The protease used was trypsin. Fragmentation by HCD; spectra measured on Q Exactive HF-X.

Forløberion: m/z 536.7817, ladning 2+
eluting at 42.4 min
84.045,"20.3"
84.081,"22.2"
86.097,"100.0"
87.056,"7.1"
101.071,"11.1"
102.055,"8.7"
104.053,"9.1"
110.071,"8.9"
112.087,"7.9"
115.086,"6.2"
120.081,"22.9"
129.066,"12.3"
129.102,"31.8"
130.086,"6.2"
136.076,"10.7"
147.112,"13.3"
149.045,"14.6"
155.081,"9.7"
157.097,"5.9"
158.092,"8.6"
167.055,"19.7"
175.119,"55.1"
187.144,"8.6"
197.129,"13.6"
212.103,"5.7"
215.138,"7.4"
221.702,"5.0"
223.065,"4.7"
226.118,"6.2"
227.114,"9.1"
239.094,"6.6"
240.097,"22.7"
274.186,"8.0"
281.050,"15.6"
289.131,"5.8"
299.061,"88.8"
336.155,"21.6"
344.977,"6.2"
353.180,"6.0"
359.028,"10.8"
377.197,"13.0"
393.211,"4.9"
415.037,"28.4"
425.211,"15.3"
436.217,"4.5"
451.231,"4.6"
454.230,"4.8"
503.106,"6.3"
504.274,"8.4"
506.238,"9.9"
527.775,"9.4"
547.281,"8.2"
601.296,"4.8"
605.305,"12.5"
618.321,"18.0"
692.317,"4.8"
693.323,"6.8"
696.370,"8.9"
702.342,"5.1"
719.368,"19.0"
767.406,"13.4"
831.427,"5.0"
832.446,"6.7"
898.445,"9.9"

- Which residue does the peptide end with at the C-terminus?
  R = arginine.

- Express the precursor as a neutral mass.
  By the relation M = (m/z − 1.00728) × 2, M is 1071.549 Da.

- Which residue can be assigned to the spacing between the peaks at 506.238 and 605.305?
  The match is valine (V): gap 99.067, residue mass 99.068.

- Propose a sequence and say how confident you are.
  [Gln->pyro-Glu]-QISRVEAMR
Conf.: secure, 99%
Other candidates: n/a

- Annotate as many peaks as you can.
  84.05 is a1, 86.10 is immonium L/I, 101.07 is immonium Q, 102.06 is immonium E, 104.05 is immonium M, 112.09 is immonium R-NH3, 158.09 is y1-NH3, 175.12 is y1, 197.13 is a2, 226.12 is b4-NH3(2+), 289.13 is y2-NH3, 377.20 is y3, 451.23 is b4-NH3, 506.24 is y4, 527.78 is parent-H2O(2+), 605.31 is y5, 696.37 is b6, 767.41 is b7, 831.43 is y7-NH3, 898.45 is b8

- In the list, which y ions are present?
  y1, y3, y4 and y5.

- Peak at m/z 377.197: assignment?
  m/z 377.197 represents y3, namely the last 3 residues (AMR), charge 1+.

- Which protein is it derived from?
  Tudor-interacting repair regulator protein (NUDT16L1, Q9BRJ7), residues 11 to 19.

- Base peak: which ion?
  That peak, m/z 86.097, is immonium L/I: the immonium ion of leucine or isoleucine.